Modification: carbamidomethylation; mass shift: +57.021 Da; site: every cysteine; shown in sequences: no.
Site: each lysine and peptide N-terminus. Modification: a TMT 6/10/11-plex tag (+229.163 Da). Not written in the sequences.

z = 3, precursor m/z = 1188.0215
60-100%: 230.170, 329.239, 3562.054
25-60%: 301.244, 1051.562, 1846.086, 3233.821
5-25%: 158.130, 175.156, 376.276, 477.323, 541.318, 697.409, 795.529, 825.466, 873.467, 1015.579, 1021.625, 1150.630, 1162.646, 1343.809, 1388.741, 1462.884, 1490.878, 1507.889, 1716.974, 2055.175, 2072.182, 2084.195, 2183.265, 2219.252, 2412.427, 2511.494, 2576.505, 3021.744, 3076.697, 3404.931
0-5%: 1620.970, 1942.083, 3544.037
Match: VPDQGFIKFPEPGAIKVPEQGYTK (confidence 99%)
Modified residues: only the fixed ones; Mass error: +0.2 ppm; Share of listed intensity explained: 87%; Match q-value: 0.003; From protein: Small proline-rich protein 3 (SPRR3, Q9UBC9); Residues: 117-140; Precursor neutral mass: 3561.043 Da
Identified fragments: 230.170 = whole tag, 301.244 = a1, 329.239 = b1, 376.276 = y1, 477.323 = y2, 541.318 = b3, 697.409 = y4, 795.529 = int(PGAIKV), 825.466 = y5, 873.467 = b6, 1051.562 = y7, 1150.630 = y8, 1343.809 = b8, 1462.884 = a9, 1490.878 = b9, 1507.889 = y9, 1620.970 = y10, 1716.974 = b11, 1846.086 = y13, 1942.083 = b14, 2055.175 = b15, 2072.182 = y15, 2219.252 = y16, 2412.427 = b16, 2511.494 = b17, 2576.505 = y17, 3021.744 = y21, 3233.821 = y23, 3562.054 = parent

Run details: Sampled organism(s): Homo sapiens. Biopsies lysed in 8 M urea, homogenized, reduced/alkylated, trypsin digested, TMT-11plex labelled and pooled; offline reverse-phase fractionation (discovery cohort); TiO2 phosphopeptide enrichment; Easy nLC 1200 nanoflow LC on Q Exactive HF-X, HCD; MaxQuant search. Enzyme used for proteolysis: trypsin. Instrument | Q Exactive HF-X. These are deconvoluted peaks, so an ion of higher charge, the precursor included, can appear at its 1+ m/z.